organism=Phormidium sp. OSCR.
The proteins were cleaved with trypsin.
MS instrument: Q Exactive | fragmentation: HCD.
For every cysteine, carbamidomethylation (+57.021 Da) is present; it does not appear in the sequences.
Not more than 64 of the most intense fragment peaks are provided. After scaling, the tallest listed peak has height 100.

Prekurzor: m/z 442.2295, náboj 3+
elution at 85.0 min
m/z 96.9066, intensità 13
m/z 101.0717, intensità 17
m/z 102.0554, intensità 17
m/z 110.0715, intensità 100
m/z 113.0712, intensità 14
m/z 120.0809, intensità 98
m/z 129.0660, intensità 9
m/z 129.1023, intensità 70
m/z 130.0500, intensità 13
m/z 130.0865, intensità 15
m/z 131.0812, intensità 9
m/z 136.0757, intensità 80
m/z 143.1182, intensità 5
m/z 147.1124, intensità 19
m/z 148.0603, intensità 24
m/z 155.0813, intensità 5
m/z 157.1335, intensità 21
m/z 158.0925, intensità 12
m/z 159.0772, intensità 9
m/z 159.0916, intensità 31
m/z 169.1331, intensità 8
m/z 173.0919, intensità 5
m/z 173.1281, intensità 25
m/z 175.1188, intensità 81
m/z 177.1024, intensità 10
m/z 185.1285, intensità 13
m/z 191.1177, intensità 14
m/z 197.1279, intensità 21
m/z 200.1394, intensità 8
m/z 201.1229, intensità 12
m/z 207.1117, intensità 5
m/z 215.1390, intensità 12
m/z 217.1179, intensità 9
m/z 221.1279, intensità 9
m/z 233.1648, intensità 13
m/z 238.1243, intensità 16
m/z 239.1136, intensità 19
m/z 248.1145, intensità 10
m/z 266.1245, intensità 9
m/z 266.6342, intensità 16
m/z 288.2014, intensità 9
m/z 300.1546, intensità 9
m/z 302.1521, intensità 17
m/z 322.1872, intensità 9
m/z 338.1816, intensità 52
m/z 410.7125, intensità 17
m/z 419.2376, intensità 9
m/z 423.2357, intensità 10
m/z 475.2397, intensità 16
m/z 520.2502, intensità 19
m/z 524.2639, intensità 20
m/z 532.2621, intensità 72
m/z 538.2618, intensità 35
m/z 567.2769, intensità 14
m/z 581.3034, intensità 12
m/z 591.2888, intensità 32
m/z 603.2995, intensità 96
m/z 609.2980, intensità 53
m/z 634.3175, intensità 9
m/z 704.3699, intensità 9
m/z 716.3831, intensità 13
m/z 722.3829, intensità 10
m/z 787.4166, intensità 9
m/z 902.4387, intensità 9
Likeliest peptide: HTALDALAGHYR
Confidence in the match: firm
Chemical formula: C58H89N19O17 | Calculated monoisotopic mass: 1323.6684 Da | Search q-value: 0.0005 | Neutral mass: 1323.667 Da | Specificity: one end was not made by the enzyme
Peak assignments: y1 +R at 175.12, y2 +Y at 338.18, y3 +H at 475.24, y3^2 at 238.12, y4 +G at 532.26, y4^2 at 266.63, y5 +A at 603.30, y5^2 at 302.15, y6 +L at 716.38, y7 +A at 787.42, y8 +D at 902.44, b2 +HT at 239.11, b4 +AL at 423.24, b5 +D at 538.26, b6 +A at 609.30, b7 +L at 722.38, y1-NH3 at 158.09, b5-H2O at 520.25, b6-H2O at 591.29, b7-H2O at 704.37, a6 at 581.30, int(AG-CO) at 101.07, int(AG) at 129.07, int(TA-H2O) at 155.08, int(AL-CO) at 157.13, int(TA) at 173.09, int(AL) at 185.13, int(AGH) at 266.12, int(ALD) at 300.15, imm(H) at 110.07, imm(Y) at 136.08